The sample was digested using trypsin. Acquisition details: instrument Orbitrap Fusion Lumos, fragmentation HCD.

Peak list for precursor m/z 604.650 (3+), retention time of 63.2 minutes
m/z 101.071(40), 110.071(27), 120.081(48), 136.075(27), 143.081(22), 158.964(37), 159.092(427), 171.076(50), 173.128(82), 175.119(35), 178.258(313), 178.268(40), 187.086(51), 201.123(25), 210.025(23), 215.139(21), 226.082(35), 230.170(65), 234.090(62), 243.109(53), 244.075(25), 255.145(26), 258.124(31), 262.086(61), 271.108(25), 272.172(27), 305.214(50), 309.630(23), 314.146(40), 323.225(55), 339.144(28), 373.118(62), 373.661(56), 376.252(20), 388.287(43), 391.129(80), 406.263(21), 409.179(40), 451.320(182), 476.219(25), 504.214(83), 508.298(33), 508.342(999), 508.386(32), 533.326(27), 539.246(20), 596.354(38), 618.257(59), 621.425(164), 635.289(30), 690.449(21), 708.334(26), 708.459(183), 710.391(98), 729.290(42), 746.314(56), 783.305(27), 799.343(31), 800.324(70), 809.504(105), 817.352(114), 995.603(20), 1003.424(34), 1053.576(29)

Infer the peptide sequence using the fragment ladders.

The precursor, m/z 604.650 with charge state 3+, has neutral mass 1810.928 Da.

In the y series, reading runs from the C-terminus and begins at water plus a proton (19.018):
y1 451.320: +432.302 = K(+304.21)
y2 508.342: +57.022 = G
y3 621.425: +113.083 = L/I
y4 708.459: +87.034 = S
y5 809.504: +101.045 = T
MH+ - last y ion: 1002.43 = residues not identified by this step

b-ion ladder, read starting at the N-terminus, from a single proton (1.007):
b2 262.086: +261.079 = perhaps C(+57.02) + T, or M(+15.99) + N (order unknown)
b3 391.129: +129.043 = E
b4 504.214: +113.085 = L/I
b5 618.257: +114.043 = N
b6 746.314: +128.057 = Q
b7 817.352: +71.038 = A
b8 1003.424: +186.072 = W

From these steps alone: [261.079]ELNQAWTSLGK[+304.2071]. L stands for leucine or isoleucine, which have the same mass.

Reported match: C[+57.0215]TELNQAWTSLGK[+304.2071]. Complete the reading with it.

Gap 261.079 -> C[+57.0215]T (261.078)
Total: 1810.921 Da calculated, 1810.928 Da from the precursor.

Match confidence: very high
Interpreted peaks: 101.071 = imm. Q; 159.092 = imm. W; 173.128 = SL-CO internal; 201.123 = SL internal; 234.090 = a2; 243.109 = NQ internal; 244.075 = b2-H2O; 258.124 = AW internal; 262.086 = b2; 305.214 = cleaved tag; 314.146 = NQA internal; 373.118 = b3-H2O; 391.129 = b3; 451.320 = y1; 476.219 = a4; 504.214 = b4; 508.342 = y2; 618.257 = b5; 621.425 = y3; 690.449 = y4-H2O; 708.459 = y4; 729.290 = b6-NH3; 746.314 = b6; 799.343 = b7-H2O; 800.324 = b7-NH3; 809.504 = y5; 817.352 = b7; 1003.424 = b8